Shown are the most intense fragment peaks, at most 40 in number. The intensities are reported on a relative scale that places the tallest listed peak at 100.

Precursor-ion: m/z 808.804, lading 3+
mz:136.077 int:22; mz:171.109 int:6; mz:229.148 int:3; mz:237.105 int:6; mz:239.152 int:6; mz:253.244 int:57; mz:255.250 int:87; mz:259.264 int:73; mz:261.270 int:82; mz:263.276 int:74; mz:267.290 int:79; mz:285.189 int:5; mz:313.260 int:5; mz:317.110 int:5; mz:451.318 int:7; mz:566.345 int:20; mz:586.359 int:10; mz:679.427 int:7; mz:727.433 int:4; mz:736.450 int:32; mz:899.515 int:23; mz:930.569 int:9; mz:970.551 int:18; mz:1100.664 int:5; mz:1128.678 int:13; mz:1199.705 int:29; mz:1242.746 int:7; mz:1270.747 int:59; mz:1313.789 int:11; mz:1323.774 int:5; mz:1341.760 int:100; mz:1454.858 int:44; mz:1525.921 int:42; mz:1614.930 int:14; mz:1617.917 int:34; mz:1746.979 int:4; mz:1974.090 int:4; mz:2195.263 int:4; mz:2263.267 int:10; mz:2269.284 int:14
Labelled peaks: y1 = 451.318, y2 = 566.345, y3 = 679.427, y4 = 736.450, y5 = 899.515, y6 = 970.551, b5 = 930.569, b7 = 1128.678, b8 = 1199.705, b9 = 1270.747, b10 = 1341.760, b11 = 1454.858, b16 = 1974.090, b10-H2O = 1323.774, a9 = 1242.746, a10 = 1313.789, immonium Y = 136.077
Best candidate: [+304.2071]-RIINEPTAAAIAYGLDK[+304.2071] (99%)
Calculated mass: 2423.4033 Da
Explained intensity: 39%
Bond coverage: 11 of 16
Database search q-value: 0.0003
Neutral mass: 2423.390 Da
Cleavage: one end was not made by the enzyme
Stretches of unproven order: R1-E5, P6-T7

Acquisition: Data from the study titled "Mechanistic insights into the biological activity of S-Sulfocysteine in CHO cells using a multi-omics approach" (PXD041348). The sample material stems from Cricetulus griseus. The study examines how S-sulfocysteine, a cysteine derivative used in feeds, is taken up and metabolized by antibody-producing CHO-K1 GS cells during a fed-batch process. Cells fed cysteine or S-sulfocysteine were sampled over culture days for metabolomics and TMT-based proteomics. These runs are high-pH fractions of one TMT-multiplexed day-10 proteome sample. Sample conditions: run type: fraction series; strain: CHO-K1 GS; material: cells; extract: tryptic peptides, high pH reversed-phase fraction; fraction: fraction 3. The proteins underwent trypsin digestion. Note that the instrument was timsTOF Pro.